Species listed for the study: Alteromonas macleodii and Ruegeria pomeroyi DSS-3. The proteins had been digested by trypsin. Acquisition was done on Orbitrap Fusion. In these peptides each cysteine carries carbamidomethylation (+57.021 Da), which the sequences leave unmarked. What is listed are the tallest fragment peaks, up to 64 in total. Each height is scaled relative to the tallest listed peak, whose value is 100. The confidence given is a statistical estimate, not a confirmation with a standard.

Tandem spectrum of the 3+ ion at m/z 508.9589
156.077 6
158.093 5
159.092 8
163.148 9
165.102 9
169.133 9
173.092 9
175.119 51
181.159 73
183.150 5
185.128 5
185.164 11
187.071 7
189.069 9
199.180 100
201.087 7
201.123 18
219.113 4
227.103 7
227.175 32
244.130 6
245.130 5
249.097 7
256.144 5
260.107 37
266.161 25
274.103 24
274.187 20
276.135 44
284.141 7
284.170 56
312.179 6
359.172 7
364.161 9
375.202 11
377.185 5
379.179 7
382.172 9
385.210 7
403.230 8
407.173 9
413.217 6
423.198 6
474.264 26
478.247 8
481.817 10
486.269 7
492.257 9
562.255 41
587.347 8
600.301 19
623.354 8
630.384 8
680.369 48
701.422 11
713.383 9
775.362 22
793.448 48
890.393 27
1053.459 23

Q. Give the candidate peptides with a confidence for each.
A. LLMGAFVLGIPEHK (confidence 99%)

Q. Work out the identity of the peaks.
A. 199.180 = a2, 227.175 = b2, 260.107 = internal MGA, 266.161 = y2-H2O, 276.135 = internal GAF, 284.170 = y2, 312.179 = y5^2, 364.161 = internal PEH, 375.202 = internal GAFV, 407.173 = internal MGAF, 413.217 = y3, 486.269 = b5, 492.257 = y4-H2O, 623.354 = y5, 680.369 = y6, 793.448 = y7

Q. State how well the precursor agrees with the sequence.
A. m/z calculated: 508.9584. Resulting error: +1.0 ppm.

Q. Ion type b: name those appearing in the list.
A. b2 and b5.